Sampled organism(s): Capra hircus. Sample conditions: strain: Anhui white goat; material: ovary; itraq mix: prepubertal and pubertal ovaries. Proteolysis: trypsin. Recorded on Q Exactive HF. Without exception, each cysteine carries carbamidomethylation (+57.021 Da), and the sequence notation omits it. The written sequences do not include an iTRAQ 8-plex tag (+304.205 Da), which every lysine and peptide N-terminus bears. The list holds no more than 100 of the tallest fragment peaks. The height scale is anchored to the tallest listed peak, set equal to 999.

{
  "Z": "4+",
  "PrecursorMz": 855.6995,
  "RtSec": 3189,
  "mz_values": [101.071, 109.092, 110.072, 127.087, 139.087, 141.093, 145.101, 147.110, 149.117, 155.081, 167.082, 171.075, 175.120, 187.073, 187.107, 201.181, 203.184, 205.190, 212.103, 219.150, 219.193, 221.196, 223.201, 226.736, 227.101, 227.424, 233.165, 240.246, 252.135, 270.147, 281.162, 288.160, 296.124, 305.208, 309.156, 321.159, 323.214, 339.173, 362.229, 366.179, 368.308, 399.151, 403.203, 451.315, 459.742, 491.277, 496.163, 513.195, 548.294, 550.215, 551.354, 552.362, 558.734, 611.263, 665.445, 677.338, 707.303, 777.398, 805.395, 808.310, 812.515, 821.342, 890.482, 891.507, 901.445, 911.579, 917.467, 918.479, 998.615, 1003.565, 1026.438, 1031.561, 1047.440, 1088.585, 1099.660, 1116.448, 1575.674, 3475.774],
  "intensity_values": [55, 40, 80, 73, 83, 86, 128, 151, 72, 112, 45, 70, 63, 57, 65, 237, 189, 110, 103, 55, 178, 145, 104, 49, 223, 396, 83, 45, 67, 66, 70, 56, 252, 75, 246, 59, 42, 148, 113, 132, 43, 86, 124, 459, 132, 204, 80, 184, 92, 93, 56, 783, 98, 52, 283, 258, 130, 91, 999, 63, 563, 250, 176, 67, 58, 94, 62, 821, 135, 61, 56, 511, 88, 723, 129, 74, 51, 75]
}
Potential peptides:
1) GEGEQLLGPPNPEGDNPESVTSVFITK: almost certain, 99%
Modifications: only the fixed ones
Elemental formula: C136[13C]14H239N37[15N]2O51
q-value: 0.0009
Neutral mass: 3418.769 Da
Peak assignments: imm(Q) = 101.071, int. GP-CO = 127.087, int. GP = 155.081, int. SV = 187.107, int. PN = 212.103, int. PE = 227.101, int. GPP = 252.135, whole tag = 305.208, int. PPN = 309.156, b1 = 362.229, int. PEGD = 399.151, y1 = 451.315, b2 = 491.277, int. PEGDN = 513.195, b3 = 548.294, y2 = 552.362, y3 = 665.445, b4 = 677.338, a5 = 777.398, b5 = 805.395, y4 = 812.515, a6 = 890.482, b6-NH3 = 901.445, y5 = 911.579, b6 = 918.479, y6 = 998.615, a7 = 1003.565, b7 = 1031.561, b8 = 1088.585, y7 = 1099.660